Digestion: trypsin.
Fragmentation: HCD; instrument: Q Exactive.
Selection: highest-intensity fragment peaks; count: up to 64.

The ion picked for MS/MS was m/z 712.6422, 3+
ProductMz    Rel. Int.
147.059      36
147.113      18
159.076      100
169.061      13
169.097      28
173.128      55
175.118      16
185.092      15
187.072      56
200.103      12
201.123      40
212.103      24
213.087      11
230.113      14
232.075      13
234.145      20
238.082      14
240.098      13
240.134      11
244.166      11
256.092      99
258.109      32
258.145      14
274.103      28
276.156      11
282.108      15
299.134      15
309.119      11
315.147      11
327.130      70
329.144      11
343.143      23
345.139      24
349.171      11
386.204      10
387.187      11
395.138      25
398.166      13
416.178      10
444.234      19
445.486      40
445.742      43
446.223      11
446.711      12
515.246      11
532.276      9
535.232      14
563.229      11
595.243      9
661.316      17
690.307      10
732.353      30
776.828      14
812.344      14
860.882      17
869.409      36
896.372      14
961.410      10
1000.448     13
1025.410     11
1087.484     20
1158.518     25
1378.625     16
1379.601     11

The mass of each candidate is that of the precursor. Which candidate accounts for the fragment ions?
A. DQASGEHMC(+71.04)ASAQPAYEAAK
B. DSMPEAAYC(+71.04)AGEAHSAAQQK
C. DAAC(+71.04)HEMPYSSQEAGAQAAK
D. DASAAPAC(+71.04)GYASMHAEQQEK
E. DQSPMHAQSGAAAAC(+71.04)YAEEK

DASAAPAC(+71.04)GYASMHAEQQEK, listed as D. Matching b and y ions: 1 for A, 1 for B, 3 for C, 17 for D and 2 for E.

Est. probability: 90%
Fragment matches: y1 = 147.113; a2 = 159.076; b2-18 = 169.061; internal AP = 169.097; b2 = 187.072; internal ASA-18 = 212.103; internal ASA = 230.113; internal C(+71.04)G = 232.075; internal EQ-18 = 240.098; internal AAP = 240.134; b3-18 = 256.092; internal EQ = 258.109; y2-18 = 258.145; b3 = 274.103; y2 = 276.156; b4-18 = 327.130; internal AEQ = 329.144; internal PAC(+71.04) = 343.143; b4 = 345.139; y3-18 = 386.204; y3-17 = 387.187; internal C(+71.04)GY = 395.138; b5-18 = 398.166; b5 = 416.178; y4-17 = 515.246; y4 = 532.276; y9-18(2+) = 535.232; internal PAC(+71.04)GY = 563.229; y5 = 661.316; y6 = 732.353; y13(2+) = 776.828; y14(2+) = 812.344; y15(2+) = 860.882; y7 = 869.409; y8 = 1000.448; y9 = 1087.484; y10 = 1158.518; y12 = 1378.625